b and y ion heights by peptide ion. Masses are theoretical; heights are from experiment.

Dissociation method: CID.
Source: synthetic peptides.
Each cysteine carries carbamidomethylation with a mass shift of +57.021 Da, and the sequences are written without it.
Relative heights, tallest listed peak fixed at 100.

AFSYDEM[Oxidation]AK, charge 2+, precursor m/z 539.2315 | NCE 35
• (218.150,3%) y2
• (219.113,26%) b2
• (306.145,10%) b3
• (365.185,2%) y3
• (430.179,10%) y7²⁺
• (469.208,2%) b4
• (494.228,10%) y4
• (503.713,7%) y8²⁺
• (584.235,3%) b5
• (609.255,14%) y5
• (772.318,18%) y6
• (859.350,100%) y7
• (860.313,29%) b7
• (931.350,2%) b8

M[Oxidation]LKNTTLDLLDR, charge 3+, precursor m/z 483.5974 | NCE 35
• (175.119,4%) y1
• (258.661,6%) y4²⁺
• (261.127,3%) b2
• (290.146,22%) y2
• (302.660,2%) b5²⁺
• (316.174,11%) y5²⁺
• (353.184,38%) b6²⁺
• (372.716,34%) y6²⁺
• (403.230,84%) y3
• (409.726,26%) b7²⁺
• (423.240,1%) y7²⁺
• (467.239,81%) b8²⁺
• (473.764,4%) y8²⁺
• (503.265,1%) b4
• (516.314,37%) y4
• (523.781,50%) b9²⁺
• (580.323,19%) b10²⁺
• (594.833,6%) y10²⁺
• (604.312,4%) b5
• (631.341,100%) y5
• (637.837,4%) b11²⁺
• (705.360,31%) b6
• (744.425,42%) y6
• (818.444,11%) b7
• (933.471,8%) b8

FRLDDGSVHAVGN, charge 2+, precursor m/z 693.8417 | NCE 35
• (289.151,4%) y3
• (304.177,3%) b2
• (342.177,1%) y7²⁺
• (360.188,5%) y4
• (417.261,1%) b3
• (497.247,17%) y5
• (514.251,35%) b9²⁺
• (532.288,31%) b4
• (542.257,2%) y11²⁺
• (549.770,96%) b10²⁺
• (596.315,3%) y6
• (599.304,100%) b11²⁺
• (620.307,2%) y12²⁺
• (627.815,88%) b12²⁺
• (647.315,60%) b5
• (683.347,2%) y7
• (704.336,2%) b6
• (740.369,33%) y8
• (791.368,3%) b7
• (855.396,17%) y9
• (890.437,29%) b8
• (970.422,2%) y10
• (1027.496,23%) b9
• (1083.506,3%) y11
• (1098.533,12%) b10
• (1254.623,1%) b12